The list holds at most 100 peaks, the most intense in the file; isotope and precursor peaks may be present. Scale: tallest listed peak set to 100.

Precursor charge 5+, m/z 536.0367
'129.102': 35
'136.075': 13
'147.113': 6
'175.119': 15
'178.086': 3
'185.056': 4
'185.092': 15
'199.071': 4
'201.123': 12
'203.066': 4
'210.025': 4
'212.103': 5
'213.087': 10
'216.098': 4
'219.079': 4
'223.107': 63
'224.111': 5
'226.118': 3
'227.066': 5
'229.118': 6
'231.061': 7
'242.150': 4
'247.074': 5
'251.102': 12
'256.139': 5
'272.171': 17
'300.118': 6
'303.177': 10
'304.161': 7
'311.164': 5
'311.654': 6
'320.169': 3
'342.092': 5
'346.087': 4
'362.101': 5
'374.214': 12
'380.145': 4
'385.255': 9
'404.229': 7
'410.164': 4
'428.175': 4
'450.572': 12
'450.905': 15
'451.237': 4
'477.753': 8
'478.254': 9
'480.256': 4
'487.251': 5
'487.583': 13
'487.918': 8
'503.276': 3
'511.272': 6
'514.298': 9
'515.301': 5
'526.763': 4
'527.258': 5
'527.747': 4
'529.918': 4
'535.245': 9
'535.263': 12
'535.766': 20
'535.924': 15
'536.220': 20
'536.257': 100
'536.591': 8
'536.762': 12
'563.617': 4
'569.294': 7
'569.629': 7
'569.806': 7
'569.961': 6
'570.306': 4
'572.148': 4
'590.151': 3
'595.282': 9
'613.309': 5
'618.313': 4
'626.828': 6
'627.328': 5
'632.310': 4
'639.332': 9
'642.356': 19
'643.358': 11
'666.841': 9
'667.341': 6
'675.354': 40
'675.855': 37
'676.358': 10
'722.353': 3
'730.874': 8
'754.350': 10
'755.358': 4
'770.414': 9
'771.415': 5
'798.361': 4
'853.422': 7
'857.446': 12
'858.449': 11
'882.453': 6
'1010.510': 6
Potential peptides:
#1 SYEDDDDMDLQPNKQKDQHAGAR, confident, 99%
Molecular formula: C108H166N34O44S
Share of listed intensity explained: 40%
Backbone bonds with an ion: 14 of 22
Source protein: Mini-chromosome maintenance complex-binding protein (MCMBP, Q9BTE3)
Location: 167-189
Taxon: Homo sapiens
Measured neutral mass: 2675.147 Da
Peak identities: 223.107 = a2+ | 675.354 = y12++ | 675.855 = y12++ isotope | 450.905 = y12+++ isotope | 175.119 = y1+ | 136.075 = immonium Y | 251.102 = b2+ | 450.572 = y12+++ | 374.214 = y4+ | 676.358 = y12++ 2nd isotope | 303.177 = y3+ | 754.350 = y7+ | 639.332 = y6+ | 385.255 = KQK internal | 666.841 = y12-NH3++ | 730.874 = y13-NH3++ | 569.294 = y15+++ | 569.629 = y15+++ isotope | 569.806 = y10++ | 511.272 = y5+ | 882.453 = y8+ | 626.828 = y11++ | 1010.510 = y9+ | 667.341 = y12-NH3++ isotope | 569.961 = y15+++ 2nd isotope | 311.654 = y6-NH3++ | 362.101 = DDM internal | 627.328 = y11++ isotope | 224.111 = a2+ isotope | 256.139 = y5++ | 346.087 = DDD internal | 618.313 = y11-NH3++ | 570.306 = y10++ isotope | 755.358 = y7+ isotope | 380.145 = b3+ | 451.237 = y12+++ 2nd isotope | 320.169 = y6++

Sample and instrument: Sample from Homo sapiens. Digestion: trypsin. The spectra were recorded with HCD fragmentation.